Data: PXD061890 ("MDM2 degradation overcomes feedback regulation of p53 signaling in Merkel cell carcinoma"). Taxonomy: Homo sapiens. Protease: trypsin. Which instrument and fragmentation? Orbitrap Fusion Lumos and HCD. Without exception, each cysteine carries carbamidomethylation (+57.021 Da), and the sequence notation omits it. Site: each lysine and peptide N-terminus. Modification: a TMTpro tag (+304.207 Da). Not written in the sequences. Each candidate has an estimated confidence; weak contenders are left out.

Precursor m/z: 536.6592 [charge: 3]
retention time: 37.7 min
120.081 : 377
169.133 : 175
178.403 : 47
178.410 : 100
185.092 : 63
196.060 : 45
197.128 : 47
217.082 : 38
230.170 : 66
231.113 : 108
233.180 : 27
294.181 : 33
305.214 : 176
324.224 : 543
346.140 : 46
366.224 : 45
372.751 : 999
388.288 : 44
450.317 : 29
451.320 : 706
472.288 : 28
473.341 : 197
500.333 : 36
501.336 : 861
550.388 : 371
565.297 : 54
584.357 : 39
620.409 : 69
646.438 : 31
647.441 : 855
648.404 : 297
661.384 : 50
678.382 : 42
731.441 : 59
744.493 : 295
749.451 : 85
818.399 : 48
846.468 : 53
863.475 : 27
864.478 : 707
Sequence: PVFTDPPVK - high
Elemental formula: C64[13C]14H124N12[15N]4O19; Precursor mass error: -1.4 ppm; Matched intensity: 88%; Bond coverage: 7 of 8; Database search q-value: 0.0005; Protein match: Peptidyl-prolyl cis-trans isomerase NIMA-interacting 4 (PIN4, Q9Y237); Neutral mass: 1606.956 Da; Residues whose order the peaks leave open: P1-V2
Assigned peaks: 372.751: y4++, 501.336: b2, 647.441: y3, 864.478: b5, 451.320: y1, 324.224: y3++, 120.081: Imm-F, 550.388: y2, 648.404: b3, 744.493: y4, 473.341: a2, 305.214: tag ion, 169.133: int PV-CO, 749.451: b4, 620.409: a3, 731.441: b4-H2O, 846.468: b5-H2O, 197.128: int PV, 217.082: int TD, 294.181: int PPV